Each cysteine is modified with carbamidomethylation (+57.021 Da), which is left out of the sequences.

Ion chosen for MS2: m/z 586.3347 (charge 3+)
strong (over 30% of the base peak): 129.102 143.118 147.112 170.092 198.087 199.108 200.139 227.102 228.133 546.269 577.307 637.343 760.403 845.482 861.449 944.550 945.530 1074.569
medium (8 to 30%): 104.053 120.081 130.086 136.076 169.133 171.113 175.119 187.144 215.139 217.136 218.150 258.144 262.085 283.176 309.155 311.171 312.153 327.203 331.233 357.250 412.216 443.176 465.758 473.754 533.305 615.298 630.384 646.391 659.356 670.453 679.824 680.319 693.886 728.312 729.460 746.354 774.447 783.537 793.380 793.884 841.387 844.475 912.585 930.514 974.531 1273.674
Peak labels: 104.053 is immonium M, 129.102 is y1-H2O, 130.086 is y1-NH3, 147.112 is y1, 187.144 is a2, 215.139 is b2, 637.343 is y11++, 693.886 is y12++, 760.403 is y6-H2O, 1273.674 is y11
Matches:
1. ITGVIPVDLAVEQM[Oxidation]KK | fairly high, 90%
Molecular formula: C78H137N19O24S; Calculated mass: 1755.9805 Da; Error: +1.0 ppm; Intensity explained: 15%; Cleavages seen: 4 of 15; Observed mass: 1755.982 Da
Probably mixed in: NLVAQLTASVR, charge 2, m/z 586.34; its peaks: 175.119 is y1, 228.133 is b2, 327.203 is b3, 533.305 is y5, 646.391 is y6, 774.447 is y7, 845.482 is y8, 944.550 is y9

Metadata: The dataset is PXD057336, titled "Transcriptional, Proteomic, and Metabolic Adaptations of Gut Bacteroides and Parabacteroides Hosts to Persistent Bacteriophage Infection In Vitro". Enzymatic digestion was performed using trypsin. Spectra were recorded on Orbitrap Exploris 480 using HCD fragmentation.